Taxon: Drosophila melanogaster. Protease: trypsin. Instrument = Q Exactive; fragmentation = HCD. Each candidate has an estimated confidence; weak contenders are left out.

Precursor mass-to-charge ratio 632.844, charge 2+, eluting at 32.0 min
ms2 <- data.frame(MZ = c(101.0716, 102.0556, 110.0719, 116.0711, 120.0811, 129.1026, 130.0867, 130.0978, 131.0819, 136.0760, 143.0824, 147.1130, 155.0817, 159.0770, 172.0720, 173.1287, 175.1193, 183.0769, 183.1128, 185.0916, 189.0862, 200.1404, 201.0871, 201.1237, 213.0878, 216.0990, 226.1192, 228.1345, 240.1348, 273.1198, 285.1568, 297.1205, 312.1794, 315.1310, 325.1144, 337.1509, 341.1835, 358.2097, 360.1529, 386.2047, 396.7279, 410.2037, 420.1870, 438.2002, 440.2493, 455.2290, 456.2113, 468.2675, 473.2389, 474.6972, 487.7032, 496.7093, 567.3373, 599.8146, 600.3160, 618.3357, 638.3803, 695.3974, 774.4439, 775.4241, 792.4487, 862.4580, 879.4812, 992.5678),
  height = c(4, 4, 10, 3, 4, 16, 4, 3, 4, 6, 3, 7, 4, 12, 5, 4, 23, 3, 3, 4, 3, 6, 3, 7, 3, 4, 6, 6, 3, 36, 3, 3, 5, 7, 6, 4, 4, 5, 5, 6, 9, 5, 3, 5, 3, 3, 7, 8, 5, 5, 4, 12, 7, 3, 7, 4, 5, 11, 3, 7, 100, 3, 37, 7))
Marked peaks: 175.1193 (y1 +R), 312.1794 (y2 +H), 468.2675 (y4 +GV), 567.3373 (y5 +V), 638.3803 (y6 +A), 695.3974 (y7 +G), 792.4487 (y8 +P), 396.7279 (y8^2), 879.4812 (y9 +S), 440.2493 (y9^2), 992.5678 (y10 +L), 159.0770 (b2 +TG), 273.1198 (b3 +N), 386.2047 (b4 +L), 473.2389 (b5 +S), 775.4241 (y8-17), 862.4580 (y9-17), 455.2290 (b5-18), 456.2113 (b5-17), 131.0819 (a2), 358.2097 (a4), 155.0817 (int PG), 172.0720 (int GN), 173.1287 (int LS-28), 183.1128 (int LS-18), 185.0916 (int SP), 200.1404 (int NL-28), 201.1237 (int LS), 226.1192 (int PGA), 228.1345 (int NL), 285.1568 (int GNL), 110.0719 (immonium H)
Assignment: TGNLSPGAVGVHR (99%)
Modified residues: none | Formula: C53H89N19O17 | Calculated mass: 1263.6684 Da | Bonds covered: 10 of 12 | Protein: Ergic53, isoform A (ergic53, Q9V3A8) | Position in protein: 21-33 | Order not shown by the fragments: T1-G2, G10-V11